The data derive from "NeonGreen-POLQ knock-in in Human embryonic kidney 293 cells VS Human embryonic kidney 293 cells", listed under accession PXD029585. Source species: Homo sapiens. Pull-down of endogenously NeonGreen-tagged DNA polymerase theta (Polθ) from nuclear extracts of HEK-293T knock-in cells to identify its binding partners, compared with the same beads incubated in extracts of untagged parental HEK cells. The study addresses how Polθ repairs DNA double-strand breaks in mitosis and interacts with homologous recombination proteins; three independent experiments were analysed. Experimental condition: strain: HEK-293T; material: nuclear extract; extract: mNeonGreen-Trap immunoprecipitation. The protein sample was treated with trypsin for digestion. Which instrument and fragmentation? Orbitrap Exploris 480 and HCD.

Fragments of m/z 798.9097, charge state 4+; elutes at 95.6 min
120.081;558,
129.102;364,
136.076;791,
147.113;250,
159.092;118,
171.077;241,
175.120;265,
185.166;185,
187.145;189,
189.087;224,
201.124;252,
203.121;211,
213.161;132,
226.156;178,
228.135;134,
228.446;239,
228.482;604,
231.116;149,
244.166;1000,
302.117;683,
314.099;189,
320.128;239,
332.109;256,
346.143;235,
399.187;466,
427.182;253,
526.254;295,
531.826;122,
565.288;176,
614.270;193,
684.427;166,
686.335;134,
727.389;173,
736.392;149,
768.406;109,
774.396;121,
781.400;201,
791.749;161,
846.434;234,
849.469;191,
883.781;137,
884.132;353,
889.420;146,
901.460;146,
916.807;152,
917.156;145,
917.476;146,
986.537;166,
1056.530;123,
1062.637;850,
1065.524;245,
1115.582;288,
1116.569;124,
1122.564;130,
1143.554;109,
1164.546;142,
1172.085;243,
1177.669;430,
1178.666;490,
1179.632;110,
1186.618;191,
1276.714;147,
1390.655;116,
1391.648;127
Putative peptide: ESDIVLYALDRDPTAYALAEHLSELYPK
P(correct): 90%
Modifications: none
Mass error: +2.2 ppm
Observed mass: 3191.610 Da
Order not shown by the fragments: E1-D3, L6-Y7, A8-L18, S23-Y26
Explained peaks: y2 (244.166); imm. Y (136.076); y1-H2O (129.102); b5-H2O (526.254); y9 (1115.582); b3 (332.109); b4-H2O (427.182); y1 (147.113); a2 (189.087); y7 (849.469); y10 (1186.618); b3-H2O (314.099); y2-H2O (226.156); y8 (986.537); y21^3 (791.749); y24^3 (916.807); y6 (736.392); y23^3 (883.781)